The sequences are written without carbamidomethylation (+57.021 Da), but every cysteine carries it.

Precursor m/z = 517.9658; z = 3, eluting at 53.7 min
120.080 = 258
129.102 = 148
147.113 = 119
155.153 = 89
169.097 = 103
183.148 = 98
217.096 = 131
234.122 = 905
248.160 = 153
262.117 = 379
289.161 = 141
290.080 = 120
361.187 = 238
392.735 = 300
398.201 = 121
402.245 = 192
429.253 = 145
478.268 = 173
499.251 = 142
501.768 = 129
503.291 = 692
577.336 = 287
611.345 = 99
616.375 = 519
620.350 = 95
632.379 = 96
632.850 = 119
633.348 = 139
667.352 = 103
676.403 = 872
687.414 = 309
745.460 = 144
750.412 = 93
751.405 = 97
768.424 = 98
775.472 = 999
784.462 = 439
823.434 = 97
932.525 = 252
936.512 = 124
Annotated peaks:
ion	m/z
y2	289.161
y3	402.245
y4	503.291
y5	616.375
y6	687.414
y7	784.462
y7^2+	392.735
y11^2+	620.350
b7	768.424
b9	936.512
y11-18^2+	611.345
b7-18	750.412
b7-17	751.405
Suggested sequence: [Carbamyl]-VGIPKETPALTINR
Confidence: very low, 20%
Runners-up: VGIPK[Carbamyl]ETPALTINR - very low, 15%

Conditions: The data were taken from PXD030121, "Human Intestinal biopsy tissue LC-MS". Species: Homo sapiens. Conditions of this sample: material: colon biopsy tissue; clinical group: severe ulcerative colitis; treatment: none (no infliximab history). enzyme=trypsin. The peptide ions were fragmented by HCD; the mass spectrometer was Orbitrap Exploris 480.